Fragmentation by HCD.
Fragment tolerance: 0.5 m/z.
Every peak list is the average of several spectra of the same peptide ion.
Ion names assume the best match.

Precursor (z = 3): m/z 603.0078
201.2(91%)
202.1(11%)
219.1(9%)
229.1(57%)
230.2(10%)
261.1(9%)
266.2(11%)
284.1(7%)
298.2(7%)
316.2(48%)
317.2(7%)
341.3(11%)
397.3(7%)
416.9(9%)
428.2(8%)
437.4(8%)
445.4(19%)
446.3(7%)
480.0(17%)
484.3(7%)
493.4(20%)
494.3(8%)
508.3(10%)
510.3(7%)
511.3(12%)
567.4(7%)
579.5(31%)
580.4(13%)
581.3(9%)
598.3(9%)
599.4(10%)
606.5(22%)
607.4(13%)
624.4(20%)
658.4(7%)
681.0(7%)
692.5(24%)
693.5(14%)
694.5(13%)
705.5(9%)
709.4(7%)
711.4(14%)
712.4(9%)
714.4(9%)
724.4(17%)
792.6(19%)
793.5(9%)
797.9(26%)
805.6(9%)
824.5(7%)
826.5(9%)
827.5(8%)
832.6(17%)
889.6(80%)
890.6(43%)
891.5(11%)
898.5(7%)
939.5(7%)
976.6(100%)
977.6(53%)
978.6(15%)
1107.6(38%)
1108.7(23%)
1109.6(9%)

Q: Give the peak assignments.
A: b2-H2O 201.2; b2 219.1; y2 266.2; b4-H2O 428.2; y4 437.4; y5 508.3; y6 579.5; y6 iso1 580.4; b6 658.4; y7 692.5; y7 iso1 693.5; y8 805.6

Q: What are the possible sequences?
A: MSLNLVSEQLLAANGL[+6.0201]K
Confidence: near certain, 99%

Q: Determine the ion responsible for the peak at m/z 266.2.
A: The peak at m/z 266.2 is assigned to y2, which represents the last 2 residues (LK), charge 1+.

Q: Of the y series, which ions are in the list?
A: y2, y4, y5, y6, y7 and y8.

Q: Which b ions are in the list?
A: b2 and b6.

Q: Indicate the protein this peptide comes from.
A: Metalloprotease TldD (tldD, P0AGG8), residues 1 to 17.